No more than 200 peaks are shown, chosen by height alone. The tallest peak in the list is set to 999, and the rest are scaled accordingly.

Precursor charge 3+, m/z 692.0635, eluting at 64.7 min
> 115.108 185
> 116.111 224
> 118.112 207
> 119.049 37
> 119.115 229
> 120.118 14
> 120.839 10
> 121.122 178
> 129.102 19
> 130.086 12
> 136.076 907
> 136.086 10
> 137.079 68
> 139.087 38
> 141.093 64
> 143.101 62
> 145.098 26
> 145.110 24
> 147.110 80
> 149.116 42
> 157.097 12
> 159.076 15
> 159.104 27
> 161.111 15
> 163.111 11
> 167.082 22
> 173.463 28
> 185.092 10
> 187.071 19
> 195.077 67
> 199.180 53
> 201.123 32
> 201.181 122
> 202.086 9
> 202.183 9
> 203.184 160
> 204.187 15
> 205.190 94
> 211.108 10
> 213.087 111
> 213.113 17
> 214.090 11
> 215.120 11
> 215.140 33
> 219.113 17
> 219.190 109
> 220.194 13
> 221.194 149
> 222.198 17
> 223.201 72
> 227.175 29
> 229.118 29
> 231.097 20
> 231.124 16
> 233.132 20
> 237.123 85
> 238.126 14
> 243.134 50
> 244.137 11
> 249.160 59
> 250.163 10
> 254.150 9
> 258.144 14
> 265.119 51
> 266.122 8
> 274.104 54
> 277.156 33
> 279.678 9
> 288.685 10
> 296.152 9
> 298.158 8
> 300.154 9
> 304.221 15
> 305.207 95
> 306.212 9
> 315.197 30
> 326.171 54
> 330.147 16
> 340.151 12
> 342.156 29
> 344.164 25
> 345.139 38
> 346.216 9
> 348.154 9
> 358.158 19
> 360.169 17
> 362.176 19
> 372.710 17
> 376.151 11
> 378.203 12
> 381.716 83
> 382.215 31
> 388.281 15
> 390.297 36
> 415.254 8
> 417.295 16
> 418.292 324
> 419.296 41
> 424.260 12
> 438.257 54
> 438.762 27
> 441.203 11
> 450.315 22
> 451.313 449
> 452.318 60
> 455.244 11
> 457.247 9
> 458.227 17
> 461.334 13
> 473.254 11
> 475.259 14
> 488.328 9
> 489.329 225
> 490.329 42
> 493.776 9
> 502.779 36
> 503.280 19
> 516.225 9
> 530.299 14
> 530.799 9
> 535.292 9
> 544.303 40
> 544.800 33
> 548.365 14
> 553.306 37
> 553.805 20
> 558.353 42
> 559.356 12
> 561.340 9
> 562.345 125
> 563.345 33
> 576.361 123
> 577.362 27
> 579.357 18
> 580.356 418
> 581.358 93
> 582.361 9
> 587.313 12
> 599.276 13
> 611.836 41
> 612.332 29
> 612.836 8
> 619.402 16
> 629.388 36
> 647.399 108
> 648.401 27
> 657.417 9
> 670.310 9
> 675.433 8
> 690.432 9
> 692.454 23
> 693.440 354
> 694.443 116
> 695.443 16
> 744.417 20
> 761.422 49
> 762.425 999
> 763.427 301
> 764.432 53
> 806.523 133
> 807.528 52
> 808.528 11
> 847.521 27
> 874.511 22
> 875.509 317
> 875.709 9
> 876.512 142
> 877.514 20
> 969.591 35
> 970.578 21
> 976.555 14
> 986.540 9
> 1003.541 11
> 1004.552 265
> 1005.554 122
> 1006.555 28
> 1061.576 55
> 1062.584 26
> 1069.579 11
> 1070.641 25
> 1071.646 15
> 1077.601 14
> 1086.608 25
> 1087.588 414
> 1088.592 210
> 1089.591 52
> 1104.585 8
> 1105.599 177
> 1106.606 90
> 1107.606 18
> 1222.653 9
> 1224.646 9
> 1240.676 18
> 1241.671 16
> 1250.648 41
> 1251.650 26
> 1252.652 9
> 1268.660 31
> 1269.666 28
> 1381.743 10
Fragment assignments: 115.108 is reporter, 116.111 is reporter, 118.112 is reporter, 119.115 is reporter, 120.118 is reporter, 121.122 is reporter, 136.076 is immonium Y, 137.079 is immonium Y iso1, 159.076 is int. AS, 187.071 is int. AD, 199.180 is int. LL-CO, 201.123 is int. DI-CO, 213.087 is int. ET-H2O, 214.090 is int. ET-H2O iso1, 227.175 is int. LL, 229.118 is int. DI, 231.097 is int. ET, 237.123 is int. TY-CO, 238.126 is int. TY-CO iso1, 243.134 is int. IE, 244.137 is int. IE iso1, 249.160 is int. YL-CO, 250.163 is int. YL-CO iso1, 265.119 is int. TY, 266.122 is int. TY iso1, 274.104 is int. SAD, 277.156 is int. YL, 300.154 is int. ADI, 340.151 is int. DIE-H2O, 345.139 is int. ASAD, 358.158 is int. DIE, 378.203 is int. TYL, 390.297 is a1+, 418.292 is b1+, 419.296 is b1+ iso1, 451.313 is y1+, 452.318 is y1+ iso1, 461.334 is a2+, 489.329 is b2+, 490.329 is b2+ iso1, 548.365 is a3+, 558.353 is b3-H2O+, 559.356 is b3-H2O+ iso1, 562.345 is y2-H2O+, 563.345 is y2-H2O+ iso1, 576.361 is b3+, 577.362 is b3+ iso1, 580.356 is y2+, 581.358 is y2+ iso1, 582.361 is y2+ iso2, 619.402 is a4+, 629.388 is b4-H2O+, 647.399 is b4+, 648.401 is b4+ iso1, 675.433 is y3-H2O+, 744.417 is b5-H2O+, 762.425 is b5+, 763.427 is b5+ iso1, 764.432 is b5+ iso2, 806.523 is y4+, 807.528 is y4+ iso1, 808.528 is y4+ iso2, 875.509 is b6+, 876.512 is b6+ iso1, 877.514 is b6+ iso2, 969.591 is y5+, 976.555 is a7+, 986.540 is b7-H2O+, 1004.552 is b7+, 1005.554 is b7+ iso1, 1006.555 is b7+ iso2, 1070.641 is y6+, 1071.646 is y6+ iso1, 1077.601 is a8+, 1087.588 is b8-H2O+, 1088.592 is b8-H2O+ iso1, 1089.591 is b8-H2O+ iso2, 1105.599 is b8+, 1106.606 is b8+ iso1, 1107.606 is b8+ iso2, 1250.648 is b9-H2O+, 1251.650 is b9-H2O+ iso1, 1252.652 is b9-H2O+ iso2, 1268.660 is b9+, 1269.666 is b9+ iso1, 1381.743 is b10+
Best candidate: [+304.2054]-LASADIETYLLEK[+304.2054]
Confidence in the match: 99%
Molecular formula: C80[13C]14H156N20[15N]2O29 | Calculated monoisotopic mass: 2073.1819 Da | Mass error: -6.4 ppm | Matched intensity: 71% | Neutral mass: 2073.169 Da

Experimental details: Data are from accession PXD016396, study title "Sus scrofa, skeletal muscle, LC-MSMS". Organism(s): Sus scrofa domesticus. Recorded for this sample: run type: fraction series; strain: Duroc x Landrace x Large White crossbred; material: longissimus dorsi skeletal muscle; multiplexed diets: control (1.31% lysine), lysine deficiency (0.83% lysine), lysine rescue, pooled reference; fraction: 14. The proteins were cleaved with trypsin. Acquisition details: instrument Orbitrap Fusion, fragmentation HCD.